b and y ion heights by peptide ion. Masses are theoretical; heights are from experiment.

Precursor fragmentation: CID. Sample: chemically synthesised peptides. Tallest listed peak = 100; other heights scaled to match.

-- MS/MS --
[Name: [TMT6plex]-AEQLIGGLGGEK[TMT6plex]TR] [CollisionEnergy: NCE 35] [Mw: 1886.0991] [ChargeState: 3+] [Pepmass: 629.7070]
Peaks
276.167	3.0 = y2
301.207	18.0 = b1
317.216	21.0 = y3(2+)
381.737	3.0 = y4(2+)
410.248	9.0 = y5(2+)
430.250	43.0 = b2
438.759	13.0 = y6(2+)
495.301	13.0 = y7(2+)
523.811	20.0 = y8(2+)
552.322	52.0 = y9(2+)
558.308	80.0 = b3
608.864	57.0 = y10(2+)
633.424	8.0 = y3
665.406	27.0 = y11(2+)
671.393	100.0 = b4
729.435	56.0 = y12(2+)
762.467	3.0 = y4
784.477	48.0 = b5
793.957	56.0 = y13(2+)
806.477	23.0 = b12(2+)
819.489	13.0 = y5
841.498	20.0 = b6
857.001	68.0 = b13(2+)
876.510	41.0 = y6
898.520	48.0 = b7
989.594	7.0 = y7
1011.604	12.0 = b8
1046.616	12.0 = y8
1068.625	6.0 = b9
1103.637	49.0 = y9
1125.646	2.0 = b10
1216.721	12.0 = y10
1254.689	9.0 = b11
1329.805	3.0 = y11
1457.864	1.0 = y12

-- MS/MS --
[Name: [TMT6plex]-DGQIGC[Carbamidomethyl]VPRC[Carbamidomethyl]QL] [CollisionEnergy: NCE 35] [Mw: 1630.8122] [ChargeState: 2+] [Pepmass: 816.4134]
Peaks
260.160	1.0 = y2
345.197	75.0 = b1
402.219	7.0 = b2
420.191	5.0 = y3
495.236	3.0 = y8(2+)
530.277	59.0 = b3
551.778	3.0 = y9(2+)
576.292	4.0 = y4
606.821	28.0 = b9(2+)
615.808	62.0 = y10(2+)
643.361	49.0 = b4
644.318	41.0 = y11(2+)
673.345	88.0 = y5
686.837	28.0 = b10(2+)
700.383	40.0 = b5
750.866	100.0 = b11(2+)
772.413	28.0 = y6
860.413	50.0 = b6
932.444	32.0 = y7
959.482	83.0 = b7
989.466	64.0 = y8
1056.535	2.0 = b8
1102.550	30.0 = y9
1212.636	4.0 = b9
1230.608	7.0 = y10
1287.630	80.0 = y11
1372.666	1.0 = b10

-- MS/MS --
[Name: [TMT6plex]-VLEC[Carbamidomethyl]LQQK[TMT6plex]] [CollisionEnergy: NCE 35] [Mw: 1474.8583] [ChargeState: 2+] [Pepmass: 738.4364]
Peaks
329.239	47.0 = b1
376.276	30.0 = y1
442.323	30.0 = b2
504.334	31.0 = y2
571.365	57.0 = b3
574.321	1.0 = y7(2+)
632.393	34.0 = y3
731.396	21.0 = b4
745.477	16.0 = y4
844.480	29.0 = b5
905.508	74.0 = y5
972.539	35.0 = b6
1034.550	59.0 = y6
1100.597	30.0 = b7
1147.634	100.0 = y7

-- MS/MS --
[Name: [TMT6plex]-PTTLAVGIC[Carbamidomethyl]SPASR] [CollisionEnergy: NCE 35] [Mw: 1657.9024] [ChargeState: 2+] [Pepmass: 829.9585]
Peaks
327.223	1.0 = b1
333.188	1.0 = y3
395.697	2.0 = y7(2+)
424.208	1.0 = y8(2+)
428.271	15.0 = b2
430.241	14.0 = y4
473.742	1.0 = y9(2+)
517.273	13.0 = y5
529.318	39.0 = b3
616.327	5.0 = y12(2+)
642.402	58.0 = b4
666.851	1.0 = y13(2+)
677.304	24.0 = y6
713.440	100.0 = b5
790.388	16.0 = y7
812.508	92.0 = b6
847.409	80.0 = y8
869.529	40.0 = b7
946.477	59.0 = y9
982.613	26.0 = b8
1017.515	73.0 = y10
1130.599	35.0 = y11
1142.644	18.0 = b9
1229.676	18.0 = b10
1231.646	28.0 = y12
1332.694	14.0 = y13
1397.766	5.0 = b12
1484.798	14.0 = b13